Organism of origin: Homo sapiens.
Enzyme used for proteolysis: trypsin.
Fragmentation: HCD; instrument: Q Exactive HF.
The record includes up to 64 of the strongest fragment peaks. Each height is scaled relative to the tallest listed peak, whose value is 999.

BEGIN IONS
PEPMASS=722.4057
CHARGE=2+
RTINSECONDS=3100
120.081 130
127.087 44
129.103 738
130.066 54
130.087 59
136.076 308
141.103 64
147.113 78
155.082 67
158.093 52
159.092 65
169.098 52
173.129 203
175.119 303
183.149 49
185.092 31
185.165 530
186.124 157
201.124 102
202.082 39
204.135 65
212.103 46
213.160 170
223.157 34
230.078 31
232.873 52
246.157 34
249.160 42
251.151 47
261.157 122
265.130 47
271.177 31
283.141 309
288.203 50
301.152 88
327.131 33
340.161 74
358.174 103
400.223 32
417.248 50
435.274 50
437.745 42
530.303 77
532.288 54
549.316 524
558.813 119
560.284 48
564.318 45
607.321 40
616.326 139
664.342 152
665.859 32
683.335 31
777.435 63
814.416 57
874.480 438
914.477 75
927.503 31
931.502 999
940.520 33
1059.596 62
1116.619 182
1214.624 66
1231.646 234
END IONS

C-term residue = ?
Arginine, R.

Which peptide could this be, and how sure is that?
LVN[+0.9840]GKGPLDNFLR
Probability correct: 99%

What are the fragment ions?
immonium F (120.081) | internal GP-CO (127.087) | internal GP (155.082) | y1-NH3 (158.093) | y1 (175.119) | a2 (185.165) | internal GK (186.124) | internal DN-CO (202.082) | b2 (213.160) | internal DN (230.078) | y2-NH3 (271.177) | y2 (288.203) | internal N[+0.9840]GK (301.152) | internal N[+0.9840]GKG (358.174) | internal VN[+0.9840]GK (400.223) | y3 (435.274) | y7++ (437.745) | y9++ (530.303) | y4-NH3 (532.288) | y4 (549.316) | y10++ (558.813) | y11-H2O++ (607.321) | y11++ (616.326) | y5 (664.342) | y12++ (665.859) | y6 (777.435) | y7 (874.480) | y8-NH3 (914.477) | y8 (931.502) | y9 (1059.596) | y10 (1116.619) | y11-NH3 (1214.624) | y11 (1231.646)

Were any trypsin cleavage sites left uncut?
The count is 1, after K5.